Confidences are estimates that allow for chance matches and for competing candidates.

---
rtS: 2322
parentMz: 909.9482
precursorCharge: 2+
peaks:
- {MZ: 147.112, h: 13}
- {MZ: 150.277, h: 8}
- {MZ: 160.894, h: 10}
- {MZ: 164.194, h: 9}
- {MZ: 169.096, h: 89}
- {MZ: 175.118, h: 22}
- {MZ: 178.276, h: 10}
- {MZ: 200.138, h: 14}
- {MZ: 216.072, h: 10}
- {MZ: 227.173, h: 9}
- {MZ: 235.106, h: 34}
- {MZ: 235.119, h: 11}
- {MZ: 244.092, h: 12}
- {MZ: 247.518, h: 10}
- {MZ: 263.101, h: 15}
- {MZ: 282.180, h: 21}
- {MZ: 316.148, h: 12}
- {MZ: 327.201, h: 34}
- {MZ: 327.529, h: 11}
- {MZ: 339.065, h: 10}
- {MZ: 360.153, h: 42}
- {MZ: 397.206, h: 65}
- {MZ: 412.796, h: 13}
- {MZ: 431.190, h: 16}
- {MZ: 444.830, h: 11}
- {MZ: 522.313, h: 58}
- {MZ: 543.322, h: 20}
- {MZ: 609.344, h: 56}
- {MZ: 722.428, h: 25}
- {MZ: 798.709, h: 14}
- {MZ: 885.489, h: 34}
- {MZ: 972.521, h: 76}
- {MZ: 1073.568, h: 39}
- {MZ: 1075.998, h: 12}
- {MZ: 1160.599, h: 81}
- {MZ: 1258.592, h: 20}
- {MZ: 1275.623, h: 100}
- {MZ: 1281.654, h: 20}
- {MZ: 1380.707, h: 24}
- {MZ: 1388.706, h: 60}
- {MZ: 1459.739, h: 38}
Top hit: DFPALDSTSYLSPHLR - confident
Elemental formula: C82H123N21O26
Theoretical neutral mass: 1817.8948 Da
Explained intensity: 77%
Bonds covered: 12 of 15
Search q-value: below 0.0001
Neutral mass: 1817.882 Da
Order taken from the database: D1-F2, P13-L15
Explained peaks: 169.096 int PA | 175.118 y1 | 235.106 a2 | 235.119 int PH | 263.101 b2 | 282.180 int PAL | 316.148 int LDS | 360.153 b3 | 397.206 int PALD | 431.190 b4 | 522.313 y4 | 609.344 y5 | 722.428 y6 | 885.489 y7 | 972.521 y8 | 1073.568 y9 | 1160.599 y10 | 1258.592 y11-NH3 | 1275.623 y11 | 1388.706 y12 | 1459.739 y13

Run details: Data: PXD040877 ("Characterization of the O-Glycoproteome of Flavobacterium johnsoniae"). The material is from Flavobacterium johnsoniae UW101. Recorded for this sample: strain: UW101; material: soluble fraction; extract: SDS-PAGE gel bands, trypsin digest. The peptides result from digestion with trypsin. Instrument | Orbitrap Fusion Lumos.